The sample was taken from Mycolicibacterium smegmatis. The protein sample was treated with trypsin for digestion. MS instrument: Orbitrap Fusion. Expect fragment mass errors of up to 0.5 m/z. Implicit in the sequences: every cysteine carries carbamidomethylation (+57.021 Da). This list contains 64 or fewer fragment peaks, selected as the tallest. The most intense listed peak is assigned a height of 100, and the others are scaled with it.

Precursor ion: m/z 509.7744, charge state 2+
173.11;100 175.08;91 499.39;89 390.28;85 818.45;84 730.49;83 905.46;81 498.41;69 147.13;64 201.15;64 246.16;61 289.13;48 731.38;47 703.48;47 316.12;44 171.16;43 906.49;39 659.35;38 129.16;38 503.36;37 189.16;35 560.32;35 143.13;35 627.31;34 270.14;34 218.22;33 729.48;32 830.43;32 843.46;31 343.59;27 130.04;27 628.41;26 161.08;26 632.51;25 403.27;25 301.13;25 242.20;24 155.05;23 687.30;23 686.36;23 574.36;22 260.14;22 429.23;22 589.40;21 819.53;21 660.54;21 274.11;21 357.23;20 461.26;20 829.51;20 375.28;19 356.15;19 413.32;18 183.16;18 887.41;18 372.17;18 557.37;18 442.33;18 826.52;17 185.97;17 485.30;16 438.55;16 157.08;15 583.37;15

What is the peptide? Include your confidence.
LSDAELTAAK (very high)

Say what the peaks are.
129.16 y1-H2O | 147.13 y1 | 173.11 a2 | 183.16 b2-H2O | 201.15 b2 | 218.22 y2 | 289.13 y3 | 316.12 b3 | 390.28 y4 | 485.30 y5-H2O | 503.36 y5 | 632.51 y6 | 686.36 y7-NH3 | 703.48 y7 | 730.49 b7 | 731.38 b7 isotope | 818.45 y8 | 819.53 y8 isotope | 905.46 y9 | 906.49 y9 isotope

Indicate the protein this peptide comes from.
Nicotinate-nucleotide pyrophosphorylase [carboxylating] (nadC, A0QX77), residues 6 to 15.

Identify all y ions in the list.
y1, y2, y3, y4, y5, y6, y7, y8 and y9.